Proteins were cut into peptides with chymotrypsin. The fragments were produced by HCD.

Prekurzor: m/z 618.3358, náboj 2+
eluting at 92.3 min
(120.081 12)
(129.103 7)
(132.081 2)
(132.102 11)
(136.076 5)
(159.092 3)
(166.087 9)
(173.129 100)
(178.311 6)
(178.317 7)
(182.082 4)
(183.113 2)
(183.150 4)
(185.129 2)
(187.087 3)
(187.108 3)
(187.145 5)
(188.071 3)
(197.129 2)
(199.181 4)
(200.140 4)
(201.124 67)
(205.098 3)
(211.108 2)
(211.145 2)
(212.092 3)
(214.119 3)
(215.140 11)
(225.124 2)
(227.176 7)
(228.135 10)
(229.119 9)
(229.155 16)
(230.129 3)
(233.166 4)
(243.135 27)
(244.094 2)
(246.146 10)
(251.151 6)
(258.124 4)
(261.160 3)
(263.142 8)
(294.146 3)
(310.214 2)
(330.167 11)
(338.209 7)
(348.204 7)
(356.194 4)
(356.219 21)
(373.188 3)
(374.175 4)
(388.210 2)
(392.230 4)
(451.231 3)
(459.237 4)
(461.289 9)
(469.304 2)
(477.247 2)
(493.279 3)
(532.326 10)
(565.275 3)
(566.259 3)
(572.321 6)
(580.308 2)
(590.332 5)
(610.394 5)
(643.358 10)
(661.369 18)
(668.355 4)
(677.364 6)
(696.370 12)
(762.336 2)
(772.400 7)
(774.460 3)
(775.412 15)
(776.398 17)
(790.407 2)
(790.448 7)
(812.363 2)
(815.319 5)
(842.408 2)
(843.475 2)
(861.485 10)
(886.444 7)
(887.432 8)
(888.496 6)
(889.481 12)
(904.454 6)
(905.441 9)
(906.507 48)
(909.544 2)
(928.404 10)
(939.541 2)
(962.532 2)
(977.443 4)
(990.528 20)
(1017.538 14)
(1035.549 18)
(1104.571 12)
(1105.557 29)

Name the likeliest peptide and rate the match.
1) SLEPIHLAENL	99%

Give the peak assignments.
132.102 y1; 246.146 y2; 696.370 y6; 906.507 y8; 1035.549 y9; 201.124 b2; 330.167 b3; 677.364 b6; 790.448 b7; 861.485 b8; 990.528 b9; 1104.571 b10; 228.135 y2-H2O; 229.119 y2-NH3; 888.496 y8-H2O; 889.481 y8-NH3; 1017.538 y9-H2O; 183.113 b2-H2O; 843.475 b8-H2O; 173.129 a2; 962.532 a9; 183.150 int(PI-CO); 185.129 int(LA); 211.145 int(PI); 215.140 int(LE-CO); 225.124 int(LE-H2O); 243.135 int(LE); 244.094 int(EN); 251.151 int(IH); 348.204 int(PIH); 451.231 int(HLAE); 461.289 int(PIHL); 477.247 int(EPIH); 532.326 int(PIHLA); 661.369 int(PIHLAE)

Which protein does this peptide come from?
Cadherin-16 (CDH16, O75309), residues 240 to 250.